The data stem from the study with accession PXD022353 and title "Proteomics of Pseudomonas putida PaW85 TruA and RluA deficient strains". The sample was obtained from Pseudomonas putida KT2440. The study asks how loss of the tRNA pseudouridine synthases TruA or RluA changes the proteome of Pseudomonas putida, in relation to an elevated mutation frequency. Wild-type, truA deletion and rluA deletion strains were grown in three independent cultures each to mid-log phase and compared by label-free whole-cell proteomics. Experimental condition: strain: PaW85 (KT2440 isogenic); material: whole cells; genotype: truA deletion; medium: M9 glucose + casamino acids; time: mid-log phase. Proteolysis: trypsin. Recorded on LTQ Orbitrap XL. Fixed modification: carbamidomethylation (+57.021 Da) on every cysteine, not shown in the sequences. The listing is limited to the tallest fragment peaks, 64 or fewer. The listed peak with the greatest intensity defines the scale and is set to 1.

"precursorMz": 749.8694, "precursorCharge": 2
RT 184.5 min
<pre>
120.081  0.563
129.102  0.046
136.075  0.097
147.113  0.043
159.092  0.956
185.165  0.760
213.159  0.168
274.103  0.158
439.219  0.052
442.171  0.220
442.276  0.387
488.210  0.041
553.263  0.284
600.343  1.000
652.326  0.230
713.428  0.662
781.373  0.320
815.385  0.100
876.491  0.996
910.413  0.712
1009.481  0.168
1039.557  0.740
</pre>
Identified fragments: 442.276 y(4)+, 600.343 y(6)+, 713.428 y(7)+, 876.491 y(8)+, 1039.557 y(9)+, 274.103 b(3)+, 442.171 b(4)-H2O+, 136.075 imm Y, 159.092 imm W
Leading candidate: DGTWYYLGTPIGR
Estimated confidence: 0.99
PTMs: none; Molecular formula: C70H99N17O20; Calculated monoisotopic mass: 1497.7252 Da; Error: -0.7 ppm; Bonds covered: 6 of 12; Taxon: Pseudomonas putida; Order not fixed by the main ion series: D1-T3, G8-T9, P10-R13